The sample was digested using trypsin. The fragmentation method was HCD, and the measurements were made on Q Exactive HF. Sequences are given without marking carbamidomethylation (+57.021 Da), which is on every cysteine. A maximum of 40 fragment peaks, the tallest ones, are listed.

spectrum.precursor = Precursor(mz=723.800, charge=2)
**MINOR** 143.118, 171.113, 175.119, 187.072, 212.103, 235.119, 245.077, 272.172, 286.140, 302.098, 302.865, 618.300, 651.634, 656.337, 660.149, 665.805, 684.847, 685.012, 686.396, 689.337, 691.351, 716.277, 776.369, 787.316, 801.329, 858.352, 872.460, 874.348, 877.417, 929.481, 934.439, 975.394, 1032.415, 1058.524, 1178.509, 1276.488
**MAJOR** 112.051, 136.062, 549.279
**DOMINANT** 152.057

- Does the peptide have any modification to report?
  Yes. Present: phosphorylation on S9.

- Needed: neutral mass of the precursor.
  Multiplying (m/z − 1.00728) by 2 gives a neutral mass of 1445.585 Da.

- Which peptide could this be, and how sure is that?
  VADEGTSAS(+79.97)PGGYR (almost certain)

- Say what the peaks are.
  549.28 is y(5), 874.35 is y(8), 286.14 is b(3), 934.44 is y(10)-98, 171.11 is b(2), 1032.42 is y(10), 776.37 is y(8)-98, 143.12 is a(2), 716.28 is y(6), 689.34 is y(7)-98, 877.42 is y(9)-98, 1178.51 is y(12)-98, 1276.49 is y(12), 787.32 is y(7), 975.39 is y(9), 302.10 is int(DEG), 618.30 is y(6)-98, 175.12 is y(1), 212.10 is int(PGG)

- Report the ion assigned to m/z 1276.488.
  The ion y(12) gives the peak at m/z 1276.488; it corresponds to the last 12 residues (DEGTSASPGGYR), charge 1+.

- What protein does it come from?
  Rab effector MyRIP (MYRIP, Q8NFW9), residues 272 to 285.